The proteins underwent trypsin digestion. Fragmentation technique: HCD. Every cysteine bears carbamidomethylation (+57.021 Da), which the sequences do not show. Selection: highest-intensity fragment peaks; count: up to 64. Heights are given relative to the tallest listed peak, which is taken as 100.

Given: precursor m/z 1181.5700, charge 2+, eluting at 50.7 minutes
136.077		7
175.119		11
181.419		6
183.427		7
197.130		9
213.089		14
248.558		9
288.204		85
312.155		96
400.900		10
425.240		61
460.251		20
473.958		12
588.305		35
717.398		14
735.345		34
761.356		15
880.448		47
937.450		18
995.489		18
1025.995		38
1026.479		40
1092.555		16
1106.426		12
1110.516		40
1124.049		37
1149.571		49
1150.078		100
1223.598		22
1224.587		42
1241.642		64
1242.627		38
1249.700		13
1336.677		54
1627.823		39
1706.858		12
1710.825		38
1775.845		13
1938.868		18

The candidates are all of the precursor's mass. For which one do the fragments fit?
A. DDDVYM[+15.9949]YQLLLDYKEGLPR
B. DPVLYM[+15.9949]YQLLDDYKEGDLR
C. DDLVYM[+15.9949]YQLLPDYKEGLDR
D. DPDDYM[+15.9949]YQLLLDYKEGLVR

DPVLYM[+15.9949]YQLLDDYKEGDLR, labeled B.

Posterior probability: 0.99
Ions assigned: {"imm. Y": 136.077, "y1+": 175.119, "internal PV": 197.130, "b2+": 213.089, "y2+": 288.204, "b3+": 312.155, "b4+": 425.240, "y4+": 460.251, "b5+": 588.305, "y6+": 717.398, "b6+": 735.345, "y7+": 880.448, "y8+": 995.489, "y16++": 1025.995, "b8+": 1026.479, "y9+": 1110.516, "y18++": 1124.049, "precursor-CH4SO++": 1149.571, "precursor-CH4SO++ M+1": 1150.078, "y10+": 1223.598, "y11+": 1336.677, "y13+": 1627.823}